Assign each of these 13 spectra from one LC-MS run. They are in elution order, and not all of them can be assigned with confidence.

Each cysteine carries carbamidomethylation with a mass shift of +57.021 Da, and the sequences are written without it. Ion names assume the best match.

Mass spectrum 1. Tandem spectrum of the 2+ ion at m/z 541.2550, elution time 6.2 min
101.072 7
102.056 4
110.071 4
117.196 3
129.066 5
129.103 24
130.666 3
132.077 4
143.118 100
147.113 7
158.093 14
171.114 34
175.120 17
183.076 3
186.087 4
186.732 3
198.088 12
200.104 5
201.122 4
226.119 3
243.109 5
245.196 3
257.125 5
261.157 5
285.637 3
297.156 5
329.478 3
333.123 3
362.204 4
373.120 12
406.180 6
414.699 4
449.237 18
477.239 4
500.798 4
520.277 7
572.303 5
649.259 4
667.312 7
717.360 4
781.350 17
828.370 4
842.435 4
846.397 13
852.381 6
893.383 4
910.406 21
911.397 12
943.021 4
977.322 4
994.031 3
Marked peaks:
102.056: imm. E
129.103: y1-H2O
143.118: a2
147.113: y1
171.114: b2
261.157: y2
333.123: int(NM[Oxidation]A)
362.204: y3
449.237: y4
520.277: y5
667.312: y6
717.360: y7-CH4SO
781.350: y7
846.397: y8-CH4SO
910.406: y8
Putative peptide: AVENM[Oxidation]ASTNK with an M+1 precursor, 99%
Modified residues: oxidation on M5
Cleavages seen: 8 of 9
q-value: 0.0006
Protein: Uncharacterized protein (D9Q98_003643, A0A9D4TUF2)
Location: 105-114

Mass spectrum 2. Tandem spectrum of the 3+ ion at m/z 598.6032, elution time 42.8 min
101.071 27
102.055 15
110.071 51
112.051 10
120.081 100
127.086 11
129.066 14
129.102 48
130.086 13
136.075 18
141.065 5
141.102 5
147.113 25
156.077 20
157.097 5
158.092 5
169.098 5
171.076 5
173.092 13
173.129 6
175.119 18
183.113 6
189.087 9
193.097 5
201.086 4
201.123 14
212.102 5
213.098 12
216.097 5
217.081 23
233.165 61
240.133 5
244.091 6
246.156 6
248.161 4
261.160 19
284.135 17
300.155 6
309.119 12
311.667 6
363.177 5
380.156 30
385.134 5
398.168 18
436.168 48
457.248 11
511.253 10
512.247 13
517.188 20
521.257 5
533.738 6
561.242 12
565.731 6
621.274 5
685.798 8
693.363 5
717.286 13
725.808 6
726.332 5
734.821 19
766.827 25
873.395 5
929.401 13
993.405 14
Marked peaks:
101.071: imm. Q
110.071: imm. H
120.081: imm. F
158.092: y1-NH3
175.119: y1
233.165: a2
261.160: b2
457.248: y4-CH4SO
521.257: y4
533.738: y10-CH4SO++
565.731: y10++
717.286: y13++
734.821: y14-CH4SO++
766.827: y14++
929.401: y9-CH4SO
993.405: y9
Putative peptide: FIVTSDHGNADDM[Oxidation]AQR with an M+1 precursor, 75%

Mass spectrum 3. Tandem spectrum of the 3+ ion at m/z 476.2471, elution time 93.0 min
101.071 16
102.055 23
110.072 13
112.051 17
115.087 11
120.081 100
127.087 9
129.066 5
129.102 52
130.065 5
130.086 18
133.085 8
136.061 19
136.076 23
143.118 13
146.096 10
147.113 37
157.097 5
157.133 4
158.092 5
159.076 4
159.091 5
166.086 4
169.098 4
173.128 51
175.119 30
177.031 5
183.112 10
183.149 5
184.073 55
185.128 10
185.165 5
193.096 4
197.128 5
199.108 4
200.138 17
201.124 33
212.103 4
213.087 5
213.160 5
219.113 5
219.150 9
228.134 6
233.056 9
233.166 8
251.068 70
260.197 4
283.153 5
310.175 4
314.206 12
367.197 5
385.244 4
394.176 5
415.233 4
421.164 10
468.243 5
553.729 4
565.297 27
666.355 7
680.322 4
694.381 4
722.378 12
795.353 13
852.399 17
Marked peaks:
120.081: imm. F
129.102: y1-H2O
130.086: y1-NH3
136.076: imm. Y
147.113: y1
173.128: a2
183.112: b2-H2O
201.124: b2
283.153: y5++
310.175: y2
314.206: b3
367.197: y3
385.244: b4
468.243: y4
565.297: y5
680.322: y6
795.353: y7
Putative peptide: TVIAFVDDPTGYK with an M+1 precursor, 99%
Modified residues: none
Cleavages seen: 10 of 12
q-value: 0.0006
Protein: lactoylglutathione lyase (D9Q98_003052, A0A9D4TVW1)
Location: 155-167

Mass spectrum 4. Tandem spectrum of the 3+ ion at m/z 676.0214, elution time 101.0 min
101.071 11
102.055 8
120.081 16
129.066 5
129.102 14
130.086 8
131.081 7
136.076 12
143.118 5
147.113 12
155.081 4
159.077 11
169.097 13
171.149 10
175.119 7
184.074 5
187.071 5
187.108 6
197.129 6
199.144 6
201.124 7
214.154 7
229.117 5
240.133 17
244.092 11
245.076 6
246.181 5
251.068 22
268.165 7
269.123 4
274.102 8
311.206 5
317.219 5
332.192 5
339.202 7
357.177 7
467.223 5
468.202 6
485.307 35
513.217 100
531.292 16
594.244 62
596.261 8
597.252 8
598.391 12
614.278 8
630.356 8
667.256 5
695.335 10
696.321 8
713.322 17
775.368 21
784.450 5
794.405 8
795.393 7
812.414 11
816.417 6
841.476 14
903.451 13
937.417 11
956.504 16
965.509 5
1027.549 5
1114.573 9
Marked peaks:
101.071: a1
102.055: imm. E
129.102: y1-H2O
130.086: y1-NH3
147.113: y1
214.154: a2
240.133: int(PAA)
244.092: int(GAD)
246.181: y2
274.102: int(SAD)
317.219: y3
339.202: int(PAAV)
357.177: int(LGAD)
467.223: b5-H2O
485.307: y5
597.252: b6-NH3
598.391: y6
614.278: b6
695.335: b7-H2O
696.321: b7-NH3
784.450: y8
794.405: b8-H2O
795.393: b8-NH3
812.414: b8
841.476: y9
956.504: y10
1027.549: y11
1114.573: y12
Putative peptide: QLGADEVVVSADGADLPAAVK with an M+1 precursor, 99%
Modified residues: none
Cleavages seen: 12 of 20
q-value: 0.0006
Protein: Enoyl reductase (ER) domain-containing protein (D9Q98_005342, A0A9D4TLQ5)
Location: 195-215

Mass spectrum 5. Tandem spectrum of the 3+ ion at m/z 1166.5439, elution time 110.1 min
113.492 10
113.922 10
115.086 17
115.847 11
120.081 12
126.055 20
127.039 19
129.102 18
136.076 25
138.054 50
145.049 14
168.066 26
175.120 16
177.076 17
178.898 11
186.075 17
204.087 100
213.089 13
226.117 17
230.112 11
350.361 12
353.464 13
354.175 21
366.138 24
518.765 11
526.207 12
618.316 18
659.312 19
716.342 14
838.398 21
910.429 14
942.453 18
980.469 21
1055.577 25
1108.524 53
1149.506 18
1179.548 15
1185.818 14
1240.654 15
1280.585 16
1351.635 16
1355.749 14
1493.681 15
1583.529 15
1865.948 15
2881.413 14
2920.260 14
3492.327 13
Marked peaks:
129.102: y1-H2O
136.076: imm. Y
618.316: y6
659.312: b6
838.398: y8
980.469: y10
1108.524: y12
1149.506: b11
1179.548: y13
1351.635: y15
Putative peptide: YPQQAAYGQAAGYGLAYDDAAATAGAAAGYAQQGSK with an M+1 precursor, 60%

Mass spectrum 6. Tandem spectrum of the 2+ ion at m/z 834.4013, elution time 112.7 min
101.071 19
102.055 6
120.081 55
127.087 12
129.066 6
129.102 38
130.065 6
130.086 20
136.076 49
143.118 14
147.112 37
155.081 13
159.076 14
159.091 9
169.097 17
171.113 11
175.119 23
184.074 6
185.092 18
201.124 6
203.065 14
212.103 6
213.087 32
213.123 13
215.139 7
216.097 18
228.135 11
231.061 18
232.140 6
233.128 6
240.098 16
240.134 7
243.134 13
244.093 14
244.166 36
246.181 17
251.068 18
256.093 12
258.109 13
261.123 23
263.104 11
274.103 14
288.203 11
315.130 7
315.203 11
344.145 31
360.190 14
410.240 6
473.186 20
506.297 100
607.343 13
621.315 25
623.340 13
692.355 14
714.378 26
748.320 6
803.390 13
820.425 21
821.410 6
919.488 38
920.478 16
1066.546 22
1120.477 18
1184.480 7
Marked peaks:
101.071: imm. Q
102.055: imm. E
120.081: imm. F
129.102: y1-H2O
130.086: y1-NH3
136.076: imm. Y
147.112: y1
185.092: int(DP-CO)
203.065: a2
213.087: int(DP)
215.139: int(IE-CO)
228.135: int(VQ)
231.061: b2
233.128: int(PY-CO)
240.098: int(EQ-H2O)
243.134: int(IE)
246.181: y2
258.109: int(EQ)
261.123: int(PY)
315.130: int(QAD)
344.145: b3
360.190: int(PYV)
473.186: b4
506.297: y4
692.355: y6
748.320: b6
803.390: y7-NH3
820.425: y7
919.488: y8
1066.546: y9
Putative peptide: DDIEQFVQADPYVK with an M+1 precursor, 99%
Modified residues: none
Cleavages seen: 10 of 13
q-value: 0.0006
Protein: YCII-related domain-containing protein (D9Q98_000354, A0A9D4TYX5)
Location: 68-81

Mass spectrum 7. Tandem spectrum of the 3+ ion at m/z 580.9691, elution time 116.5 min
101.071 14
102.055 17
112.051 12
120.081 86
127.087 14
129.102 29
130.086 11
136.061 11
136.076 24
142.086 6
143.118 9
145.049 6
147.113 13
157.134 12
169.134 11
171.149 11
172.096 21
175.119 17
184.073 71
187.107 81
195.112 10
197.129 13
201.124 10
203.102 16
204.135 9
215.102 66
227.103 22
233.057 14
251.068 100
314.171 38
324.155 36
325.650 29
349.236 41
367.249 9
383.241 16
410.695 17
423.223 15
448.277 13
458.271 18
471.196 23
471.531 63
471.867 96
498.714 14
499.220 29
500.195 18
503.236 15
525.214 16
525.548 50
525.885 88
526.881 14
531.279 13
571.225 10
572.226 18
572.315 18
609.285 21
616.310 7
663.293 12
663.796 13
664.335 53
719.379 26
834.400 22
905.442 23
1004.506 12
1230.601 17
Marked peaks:
102.055: imm. E
120.081: imm. F
187.107: a2
203.102: y2
215.102: b2
314.171: b3
324.155: int(PPE)
423.223: int(VPPE)
458.271: y4
572.315: y5
609.285: int(PPEVAD)
664.335: y12++
719.379: y6
834.400: y7
905.442: y8
1004.506: y9
1230.601: y11
Putative peptide: DVVVPPEVADFNVRPS with an M+1 precursor, 99%
Modified residues: none
Cleavages seen: 11 of 15
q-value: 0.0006
Protein: NADH dehydrogenase [ubiquinone] 1 beta subcomplex subunit 8, mitochondrial (D9Q98_000097, A0A9D4TXI5)
Location: 103-118

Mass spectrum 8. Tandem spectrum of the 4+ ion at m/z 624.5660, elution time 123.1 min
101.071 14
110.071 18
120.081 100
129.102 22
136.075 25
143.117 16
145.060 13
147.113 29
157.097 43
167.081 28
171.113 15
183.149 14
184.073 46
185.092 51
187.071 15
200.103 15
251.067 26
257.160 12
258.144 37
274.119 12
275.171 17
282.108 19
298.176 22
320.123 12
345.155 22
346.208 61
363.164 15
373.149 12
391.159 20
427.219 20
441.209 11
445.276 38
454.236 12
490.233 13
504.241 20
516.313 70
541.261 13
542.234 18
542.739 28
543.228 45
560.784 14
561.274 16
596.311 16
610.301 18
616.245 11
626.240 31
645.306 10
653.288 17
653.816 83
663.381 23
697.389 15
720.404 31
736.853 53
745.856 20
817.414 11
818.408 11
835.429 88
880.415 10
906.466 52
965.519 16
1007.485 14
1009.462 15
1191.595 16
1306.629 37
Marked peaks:
101.071: imm. Q
110.071: imm. H
120.081: imm. F
129.102: y1-H2O
143.117: int(VA-CO)
147.113: y1
157.097: a2
167.081: b2-H2O
171.113: int(VA)
185.092: b2
187.071: int(AD)
200.103: int(AQ)
257.160: y2-H2O
258.144: y2-NH3
275.171: y2
298.176: b3
320.123: int(N[Deamidated]GF)
346.208: y3
391.159: int(AN[Deamidated]GF)
427.219: b4
445.276: y4
504.241: b9++
516.313: y5
541.261: b5
560.784: b10++
645.306: b12-NH3++
653.816: b12++
663.381: y6
720.404: y7
736.853: b14-H2O++
745.856: b14++
818.408: y8-NH3
835.429: y8
906.466: y9
1007.485: b9
1191.595: b11
1306.629: b12
Putative peptide: SPLENLSEHLADPSVAN[Deamidated]GFAVAQK, 90%
Modified residues: deamidation on N17
Cleavages seen: 18 of 23
Protein: Chlorophyll a-b binding protein, chloroplastic (D9Q98_002614, A0A9D4YZI8)
Location: 224-247

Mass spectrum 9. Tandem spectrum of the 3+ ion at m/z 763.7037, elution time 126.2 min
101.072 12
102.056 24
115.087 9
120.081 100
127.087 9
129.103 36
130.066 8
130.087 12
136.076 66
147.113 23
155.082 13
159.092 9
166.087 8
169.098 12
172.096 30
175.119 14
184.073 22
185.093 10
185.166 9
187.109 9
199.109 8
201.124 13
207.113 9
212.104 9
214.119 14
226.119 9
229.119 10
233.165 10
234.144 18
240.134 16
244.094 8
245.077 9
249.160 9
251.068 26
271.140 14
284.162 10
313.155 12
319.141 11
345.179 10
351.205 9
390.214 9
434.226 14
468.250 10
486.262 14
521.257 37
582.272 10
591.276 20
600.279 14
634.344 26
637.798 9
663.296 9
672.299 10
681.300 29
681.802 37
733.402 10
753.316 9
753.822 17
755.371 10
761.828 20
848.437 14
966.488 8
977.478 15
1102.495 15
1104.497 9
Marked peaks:
102.056: imm. E
120.081: imm. F
129.103: a2
130.087: y1-NH3
136.076: imm. Y
147.113: y1
234.144: y2
271.140: b3
319.141: int(GNF)
345.179: y3-H2O
434.226: y4
521.257: y5
634.344: y6
733.402: y7
848.437: y8
977.478: y9
Putative peptide: VGNFITGTYLDEEDVLSAESK with an M+2 precursor, 85%
Modified residues: none
Cleavages seen: 9 of 20
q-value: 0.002
Protein: PsbP C-terminal domain-containing protein (D9Q98_007527, A0A9D4TLJ6)
Location: 194-214

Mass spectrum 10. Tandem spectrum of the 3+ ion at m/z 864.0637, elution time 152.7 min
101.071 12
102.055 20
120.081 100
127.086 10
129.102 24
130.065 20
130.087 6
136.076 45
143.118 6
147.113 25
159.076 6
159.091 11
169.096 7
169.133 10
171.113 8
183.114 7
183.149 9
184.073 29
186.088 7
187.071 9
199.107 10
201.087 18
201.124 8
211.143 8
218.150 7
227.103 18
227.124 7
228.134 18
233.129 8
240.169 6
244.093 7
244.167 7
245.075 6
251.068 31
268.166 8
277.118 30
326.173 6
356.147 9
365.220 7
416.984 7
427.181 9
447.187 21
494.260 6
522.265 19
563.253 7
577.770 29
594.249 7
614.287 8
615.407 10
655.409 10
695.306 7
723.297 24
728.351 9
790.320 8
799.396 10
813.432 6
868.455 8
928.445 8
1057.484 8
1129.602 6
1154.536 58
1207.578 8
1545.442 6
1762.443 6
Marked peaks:
102.055: a1
120.081: imm. F
129.102: y1-H2O
130.087: y1-NH3
136.076: imm. Y
147.113: y1
159.076: int(GE-CO)
159.091: imm. W
183.114: y3++
187.071: int(GE)
199.107: int(PE-CO)
201.087: b2
201.124: y2-NH3
218.150: y2
227.103: int(PE)
228.134: int(LN)
277.118: int(EF)
326.173: int(EVP)
356.147: int(PEE)
365.220: y3
427.181: int(PEEA)
447.187: int(PYGE)
494.260: y4
577.770: y10++
614.287: b5
723.297: int(PYGEFE)
799.396: y7
928.445: y8
1057.484: y9
1154.536: y10
Putative peptide: EALNWPYGEFEVPEEAYAEFAK with an M+1 precursor, 90%; EALN[Deamidated]WPYGEFEVPEEAYAEFAK, 5%
Modified residues: none
Cleavages seen: 10 of 21
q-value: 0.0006
Protein: transketolase (D9Q98_000621, A0A9D4TYF9)
Location: 324-345

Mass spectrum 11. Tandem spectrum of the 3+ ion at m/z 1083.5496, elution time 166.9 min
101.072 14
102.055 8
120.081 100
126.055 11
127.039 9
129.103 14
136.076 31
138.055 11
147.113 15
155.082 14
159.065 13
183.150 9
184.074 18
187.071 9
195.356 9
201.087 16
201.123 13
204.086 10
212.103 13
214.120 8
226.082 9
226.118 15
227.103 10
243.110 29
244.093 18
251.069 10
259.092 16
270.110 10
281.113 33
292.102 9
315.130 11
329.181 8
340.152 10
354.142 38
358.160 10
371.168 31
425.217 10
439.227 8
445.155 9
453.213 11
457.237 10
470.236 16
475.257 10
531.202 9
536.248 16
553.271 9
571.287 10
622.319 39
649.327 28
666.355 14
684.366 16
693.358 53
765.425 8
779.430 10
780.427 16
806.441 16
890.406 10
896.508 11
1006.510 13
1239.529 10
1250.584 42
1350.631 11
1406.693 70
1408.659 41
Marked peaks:
101.072: a1
102.055: imm. E
120.081: imm. F
129.103: y1-H2O
147.113: y1
201.087: int(EA)
201.123: y2-NH3
214.120: int(VN)
226.082: b2-NH3
243.110: b2
244.093: int(NE)
315.130: int(NEA)
329.181: y3-H2O
354.142: b3-NH3
371.168: b3
445.155: int(DEAE)
453.213: b4-NH3
457.237: y4-H2O
470.236: b4
475.257: y4
553.271: b5-H2O
571.287: b5
622.319: y5
666.355: b6-H2O
684.366: b6
693.358: y6
779.430: b7-H2O
780.427: b7-NH3
806.441: y7
896.508: b8
1006.510: y9
1250.584: y11
1406.693: y13
Putative peptide: QNQVTILVNEAESAQTIGVDEAEIAFQEAK with an M+3 precursor, 85%
Modified residues: none
Cleavages seen: 14 of 29
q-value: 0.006

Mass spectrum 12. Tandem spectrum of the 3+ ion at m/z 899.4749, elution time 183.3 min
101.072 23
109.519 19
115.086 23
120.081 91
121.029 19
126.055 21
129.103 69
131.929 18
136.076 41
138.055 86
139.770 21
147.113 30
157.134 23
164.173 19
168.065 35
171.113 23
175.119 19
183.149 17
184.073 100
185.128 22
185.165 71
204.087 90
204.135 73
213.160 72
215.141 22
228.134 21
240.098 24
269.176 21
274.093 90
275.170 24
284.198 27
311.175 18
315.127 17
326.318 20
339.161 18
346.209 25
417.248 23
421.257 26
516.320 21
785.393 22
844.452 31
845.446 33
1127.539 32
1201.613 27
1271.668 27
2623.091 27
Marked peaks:
101.072: imm. Q
129.103: y1-H2O
147.113: y1
185.165: a2
204.135: y2
213.160: b2
275.170: y3
284.198: b3
346.209: y4
417.248: y5
516.320: y6
785.393: b8
844.452: y9
1127.539: b12
1271.668: y13
Putative peptide: IVAVTGDEAEAAIALADQLAEQVAAAGK with an M+1 precursor, 85%
Modified residues: none
Cleavages seen: 12 of 27
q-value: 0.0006
Protein: Alanine--tRNA ligase (D9Q98_002898, A0A9D4YZP9)
Location: 746-773

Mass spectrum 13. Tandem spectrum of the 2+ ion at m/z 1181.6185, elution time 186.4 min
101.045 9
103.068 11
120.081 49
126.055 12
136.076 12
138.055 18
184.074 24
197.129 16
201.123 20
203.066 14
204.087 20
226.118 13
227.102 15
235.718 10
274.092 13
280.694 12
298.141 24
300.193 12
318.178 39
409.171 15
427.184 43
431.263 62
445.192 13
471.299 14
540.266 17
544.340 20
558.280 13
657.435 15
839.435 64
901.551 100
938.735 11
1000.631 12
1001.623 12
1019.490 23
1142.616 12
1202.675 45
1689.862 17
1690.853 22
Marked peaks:
120.081: imm. F
197.129: int(VP)
201.123: int(SL)
203.066: int(DS)
318.178: y3
427.184: b4-H2O
431.263: y4
445.192: b4
471.299: int(PFLI)
540.266: b5-H2O
544.340: y5
558.280: b5
657.435: y6
901.551: y8
1000.631: y9
1202.675: y11
1689.862: y16
1690.853: y16 isotope
Putative peptide: ELDSLLSDDGLSDVPFLILGNK with an M+2 precursor, 90%
Modified residues: none
Cleavages seen: 10 of 21
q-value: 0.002
Protein: Uncharacterized protein (D9Q98_006072, A0A9D4TX72)
Location: 109-130

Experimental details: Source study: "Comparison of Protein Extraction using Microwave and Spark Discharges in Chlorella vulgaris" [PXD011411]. This one is from Chlorella vulgaris. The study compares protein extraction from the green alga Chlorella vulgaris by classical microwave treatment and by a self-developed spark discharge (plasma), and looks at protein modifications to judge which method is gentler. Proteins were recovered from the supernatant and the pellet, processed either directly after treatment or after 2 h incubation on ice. Sample details: material: whole cells; treatment: spark discharge; extract: pellet; time: directly processed. Protease used: trypsin. Tandem mass spectra were obtained on Q Exactive by means of HCD fragmentation.